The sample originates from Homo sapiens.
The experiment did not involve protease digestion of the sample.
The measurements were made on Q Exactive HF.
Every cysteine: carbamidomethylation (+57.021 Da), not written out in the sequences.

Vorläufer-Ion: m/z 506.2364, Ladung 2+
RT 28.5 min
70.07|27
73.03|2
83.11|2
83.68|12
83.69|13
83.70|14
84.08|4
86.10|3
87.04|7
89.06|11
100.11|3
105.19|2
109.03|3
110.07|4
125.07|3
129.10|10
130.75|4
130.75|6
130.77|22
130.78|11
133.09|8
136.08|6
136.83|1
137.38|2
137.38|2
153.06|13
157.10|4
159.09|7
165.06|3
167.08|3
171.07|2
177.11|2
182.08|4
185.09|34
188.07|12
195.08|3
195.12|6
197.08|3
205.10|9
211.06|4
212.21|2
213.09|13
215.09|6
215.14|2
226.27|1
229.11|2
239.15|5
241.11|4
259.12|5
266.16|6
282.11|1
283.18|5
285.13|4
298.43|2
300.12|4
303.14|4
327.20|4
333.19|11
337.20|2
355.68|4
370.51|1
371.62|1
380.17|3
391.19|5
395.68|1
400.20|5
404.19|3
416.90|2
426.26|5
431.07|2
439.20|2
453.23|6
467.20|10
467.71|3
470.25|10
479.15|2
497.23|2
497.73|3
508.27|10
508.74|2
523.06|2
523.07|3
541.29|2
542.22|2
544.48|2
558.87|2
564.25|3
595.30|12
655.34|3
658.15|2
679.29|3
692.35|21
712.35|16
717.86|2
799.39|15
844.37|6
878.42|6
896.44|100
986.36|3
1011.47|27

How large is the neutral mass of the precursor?
1010.458 Da, obtained as 2 × (m/z − 1.00728).

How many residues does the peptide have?
Residue count: 9.

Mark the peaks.
y(1) +W at 205.10, y(2) +K at 333.19, y(3) +H at 470.25, y(4) +A at 541.29, y(5) +N at 655.34, y(6) +G at 712.35, y(7) +S at 799.39, y(7) 2+ at 400.20, y(8) +P at 896.44, b(2) +DP at 213.09, b(3) +S at 300.12, b(6) +GNA at 542.22, b(7) +H at 679.29, b(8) 2+ +K at 404.19, y(7)-H2O 2+ at 391.19, b(2)-H2O at 195.08, b(3)-H2O at 282.11, b(8)-NH3 2+ at 395.68, a(2) at 185.09, prec-H2O 2+ at 497.23, prec at 1011.47, int HK at 266.16, int AHK at 337.20, int GNAH at 380.17, int PSGNAH at 564.25, immonium P at 70.07, immonium K-NH3 at 84.08, immonium H at 110.07, immonium W at 159.09

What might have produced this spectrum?
DPSGNAHKW - 99%

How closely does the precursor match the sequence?
Error +1.2 ppm vs. calculated m/z 506.2358.

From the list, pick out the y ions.
y1, y2, y3, y4, y5, y6, y7 and y8.

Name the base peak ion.
m/z 896.44 is identified as y(8), representing the last 8 residues (PSGNAHKW), charge 1+.